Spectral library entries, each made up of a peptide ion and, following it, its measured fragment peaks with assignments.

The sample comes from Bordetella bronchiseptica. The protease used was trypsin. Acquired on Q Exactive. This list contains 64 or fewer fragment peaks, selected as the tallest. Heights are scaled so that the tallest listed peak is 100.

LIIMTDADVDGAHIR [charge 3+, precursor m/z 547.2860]
101.072 14;
104.053 18 (imm M);
104.373 41;
110.072 57 (imm H);
112.112 12;
120.081 100;
129.102 56;
130.066 15;
136.076 98;
138.055 14;
143.118 16;
147.113 27;
157.134 26;
159.077 26;
159.092 20;
169.133 51;
173.129 15;
175.119 37 (y1);
185.129 20;
185.165 21;
199.181 97 (a2);
217.082 26;
217.137 42;
227.176 50 (b2);
235.144 27;
245.132 19;
263.139 15;
288.202 14 (y2);
417.494 29;
496.583 13;
553.319 38 (y5);
617.276 14;
618.321 19;
668.348 53 (y6);
767.415 26 (y7);
882.447 20 (y8);
889.628 14;
1079.209 15
Confidence: 99%

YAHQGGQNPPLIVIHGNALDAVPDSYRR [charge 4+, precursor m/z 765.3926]
101.071 17 (imm Q);
102.056 7;
104.374 14;
104.381 10;
110.072 100 (imm H);
120.081 17;
129.066 10;
129.103 33;
130.086 17;
136.076 30 (imm Y);
141.065 10;
147.113 27;
155.081 8;
157.134 10;
159.091 7;
169.060 14;
171.112 9 (internal AV);
173.129 12;
175.119 43 (y1);
183.149 9 (internal PL-CO);
185.092 7;
185.164 9;
186.088 42 (internal QG);
187.071 8 (internal DA);
200.139 8;
211.144 14 (internal PL);
229.119 9 (internal LD);
243.108 14 (internal QN);
251.151 7 (internal IH);
266.124 9 (internal HQ);
291.162 9 (y4++);
317.218 9;
372.168 27 (b3);
389.194 7;
397.200 13 (y6++);
417.502 9;
420.179 7 (b8-NH3++);
421.282 9 (internal PPLI);
477.210 9 (b9++);
482.253 13 (y8++);
500.224 9 (b4);
524.265 8 (y14+++);
524.597 9 (y14+++ iso1);
581.312 15 (y4);
608.281 8;
614.273 9 (b6);
717.359 26 (y13++);
735.405 13;
742.322 7 (b7);
755.877 7;
785.886 18 (y14++);
793.397 12 (y6);
839.346 8 (b8-NH3);
842.432 16 (y15++);
856.375 36 (b8);
859.441 8;
891.966 9 (y16++);
892.464 15 (y7);
963.499 10 (y8);
1053.577 14 (y19++);
1375.675 7;
2580.286 8;
2659.220 7;
2730.603 8
Confidence: 99%